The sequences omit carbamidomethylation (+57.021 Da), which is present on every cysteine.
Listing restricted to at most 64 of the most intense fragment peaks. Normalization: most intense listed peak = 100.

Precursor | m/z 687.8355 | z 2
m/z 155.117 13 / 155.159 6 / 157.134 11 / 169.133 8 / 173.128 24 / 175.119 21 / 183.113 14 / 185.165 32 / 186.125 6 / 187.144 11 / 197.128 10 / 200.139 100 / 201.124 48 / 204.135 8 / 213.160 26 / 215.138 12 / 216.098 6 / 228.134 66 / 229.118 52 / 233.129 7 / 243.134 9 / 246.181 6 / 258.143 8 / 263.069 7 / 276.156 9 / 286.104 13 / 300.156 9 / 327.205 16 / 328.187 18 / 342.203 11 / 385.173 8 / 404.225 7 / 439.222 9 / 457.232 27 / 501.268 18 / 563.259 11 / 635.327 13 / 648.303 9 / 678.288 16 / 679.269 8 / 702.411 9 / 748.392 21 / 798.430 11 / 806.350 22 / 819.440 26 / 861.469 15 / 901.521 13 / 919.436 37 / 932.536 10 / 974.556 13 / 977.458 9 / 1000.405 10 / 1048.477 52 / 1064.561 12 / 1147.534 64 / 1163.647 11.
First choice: NIVELQDMAGER [99%]
Modified residues: none
Error: -3.2 ppm
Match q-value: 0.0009
Measured neutral mass: 1373.656 Da
Order not shown by the fragments: N1-I2, M8-E11
Marked peaks:
ion	m/z
y1	175.119
a2	200.139
b2	228.134
b3	327.205
int IVE	342.203
b4-NH3	439.222
y5	563.259
y6	678.288
y7	806.350
y8	919.436
y9	1048.477
y10	1147.534

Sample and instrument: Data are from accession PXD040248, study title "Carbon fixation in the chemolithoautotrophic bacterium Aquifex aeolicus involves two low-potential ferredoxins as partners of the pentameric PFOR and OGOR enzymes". The biological material was derived from Aquifex aeolicus. Conditions of this sample: strain: VF5; material: cells; medium: SME mineral medium with thiosulfate under H2/CO2; time: late exponential phase; extract: total protein extract (5% SDS), S-Trap digestion. Proteins were proteolysed with trypsin. MS instrument: Q Exactive | fragmentation: HCD.